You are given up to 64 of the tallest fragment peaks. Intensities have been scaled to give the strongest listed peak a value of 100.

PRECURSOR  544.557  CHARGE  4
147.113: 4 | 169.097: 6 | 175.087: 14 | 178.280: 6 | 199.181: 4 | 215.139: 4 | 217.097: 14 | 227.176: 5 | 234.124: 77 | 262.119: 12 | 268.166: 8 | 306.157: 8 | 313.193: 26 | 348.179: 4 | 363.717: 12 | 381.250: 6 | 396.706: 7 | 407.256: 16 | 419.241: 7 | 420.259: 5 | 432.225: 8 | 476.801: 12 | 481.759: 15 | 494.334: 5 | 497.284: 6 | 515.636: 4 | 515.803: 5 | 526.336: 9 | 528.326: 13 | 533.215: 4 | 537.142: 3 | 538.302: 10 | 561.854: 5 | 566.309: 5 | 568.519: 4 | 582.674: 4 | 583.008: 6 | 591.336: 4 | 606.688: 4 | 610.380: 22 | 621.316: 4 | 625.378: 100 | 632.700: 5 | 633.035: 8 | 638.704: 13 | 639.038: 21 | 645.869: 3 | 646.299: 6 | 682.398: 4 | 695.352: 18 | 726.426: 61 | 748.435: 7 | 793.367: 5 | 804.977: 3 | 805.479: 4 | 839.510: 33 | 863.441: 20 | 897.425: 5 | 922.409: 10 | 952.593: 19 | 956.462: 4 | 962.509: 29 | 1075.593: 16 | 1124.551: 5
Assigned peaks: {"147.113": "y1 +K", "528.326": "y4 +PRQ", "625.378": "y5 +P", "313.193": "y5^2", "726.426": "y6 +T", "363.717": "y6^2", "839.510": "y7 +L", "420.259": "y7^2", "952.593": "y8 +L", "476.801": "y8^2", "526.336": "y9^2 +V", "561.854": "y10^2 +A", "610.380": "y11^2 +P", "407.256": "y11^3", "748.435": "y13^2 +FE", "804.977": "y14^2 +I", "582.674": "y15^3 +H", "638.704": "y17^3 +PA", "262.119": "b2 +NF", "956.462": "b8", "1124.551": "b10 +PA", "234.124": "a2", "169.097": "PA internal", "199.181": "LL-CO internal", "215.139": "LT internal", "227.176": "LL internal", "268.166": "PAV internal", "306.157": "PAH internal", "381.250": "PAVL internal", "419.241": "PAHI internal", "494.334": "PAVLL internal", "566.309": "PAHIF internal", "695.352": "PAHIFE internal", "583.008": "y15^3 M+1", "639.038": "y17^3 M+1", "805.479": "y14^2 M+1"}
Likeliest peptide: NFPAHIFEPAVLLTPPRQK (confident, 99%)
Formula: C103H159N27O25
Theoretical neutral mass: 2174.2000 Da
Cleavages seen: 13 of 18
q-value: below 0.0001
From protein: Spindle and centriole-associated protein 1 (SPICE1, Q8N0Z3)
Residues: 524-542
Order taken from the database: N1-F2, P3-A4, F7-E8, P16-Q18

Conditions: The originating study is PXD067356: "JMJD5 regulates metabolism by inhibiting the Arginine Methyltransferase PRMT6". Organisms in this study: Homo sapiens and Mus musculus. Sample conditions: genotype: JMJD5 catalytically dead mutant. Protein digestion was performed with trypsin. The instrument in this experiment was Orbitrap Fusion Lumos; ions were fragmented by HCD.